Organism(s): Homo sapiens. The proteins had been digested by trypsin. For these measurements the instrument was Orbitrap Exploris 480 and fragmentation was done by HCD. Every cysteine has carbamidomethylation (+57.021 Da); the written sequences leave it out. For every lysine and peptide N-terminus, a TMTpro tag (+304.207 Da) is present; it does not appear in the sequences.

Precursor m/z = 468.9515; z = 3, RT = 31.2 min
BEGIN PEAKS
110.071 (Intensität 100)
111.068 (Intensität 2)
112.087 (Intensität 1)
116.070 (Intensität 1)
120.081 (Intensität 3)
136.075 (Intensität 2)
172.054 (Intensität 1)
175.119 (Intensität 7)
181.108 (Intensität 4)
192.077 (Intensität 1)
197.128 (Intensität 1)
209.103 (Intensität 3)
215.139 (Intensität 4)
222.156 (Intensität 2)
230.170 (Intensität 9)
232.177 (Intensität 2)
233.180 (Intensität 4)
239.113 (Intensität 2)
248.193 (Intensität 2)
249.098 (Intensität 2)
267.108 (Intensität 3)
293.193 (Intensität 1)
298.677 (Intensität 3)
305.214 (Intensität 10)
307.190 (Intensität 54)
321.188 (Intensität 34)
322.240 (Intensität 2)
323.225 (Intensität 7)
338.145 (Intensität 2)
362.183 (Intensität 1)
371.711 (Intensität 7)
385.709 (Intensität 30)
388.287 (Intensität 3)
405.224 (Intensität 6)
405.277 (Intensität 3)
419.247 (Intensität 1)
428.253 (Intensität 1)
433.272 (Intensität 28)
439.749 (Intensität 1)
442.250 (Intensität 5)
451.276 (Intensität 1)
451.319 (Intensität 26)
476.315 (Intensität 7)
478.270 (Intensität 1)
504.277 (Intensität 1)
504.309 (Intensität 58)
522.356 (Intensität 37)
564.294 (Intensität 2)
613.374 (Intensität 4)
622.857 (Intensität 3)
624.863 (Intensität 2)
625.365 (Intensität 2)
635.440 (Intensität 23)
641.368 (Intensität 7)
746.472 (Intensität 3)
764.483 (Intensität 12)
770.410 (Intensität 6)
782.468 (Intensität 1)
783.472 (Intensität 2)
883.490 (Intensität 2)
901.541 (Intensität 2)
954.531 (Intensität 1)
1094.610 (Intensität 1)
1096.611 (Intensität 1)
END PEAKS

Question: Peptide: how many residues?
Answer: Peptide length = 7 residues.

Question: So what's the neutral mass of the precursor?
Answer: Mass (neutral) 1403.833 Da, computed as (m/z − 1.00728) × 3.

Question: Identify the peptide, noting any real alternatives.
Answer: {"QAHELAK": 0.99}

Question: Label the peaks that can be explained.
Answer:
y1: 451.319
y2: 522.356
y3: 635.440
y4: 764.483
y5: 901.541
y5^2+: 451.276
b1: 433.272
b2: 504.309
b3: 641.368
b3^2+: 321.188
b4: 770.410
b4^2+: 385.709
b5: 883.490
b5^2+: 442.250
b6: 954.531
y4-H2O: 746.472
a1: 405.277
a2: 476.315
a3: 613.374
internal AH-CO: 181.108
internal AH: 209.103
internal HE-CO: 239.113
internal HE-H2O: 249.098
internal HE: 267.108
internal AHE: 338.145
immonium H: 110.071
cleaved tag: 305.214

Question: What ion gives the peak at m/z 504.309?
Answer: That's b2 at m/z 504.309, in other words the first 2 residues (QA), charge 1+.

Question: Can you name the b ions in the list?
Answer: b1, b2, b3, b4, b5 and b6.

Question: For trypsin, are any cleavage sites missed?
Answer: Zero missed sites.

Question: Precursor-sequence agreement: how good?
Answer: Compared with the calculated m/z (468.9533), the error amounts to -3.9 ppm.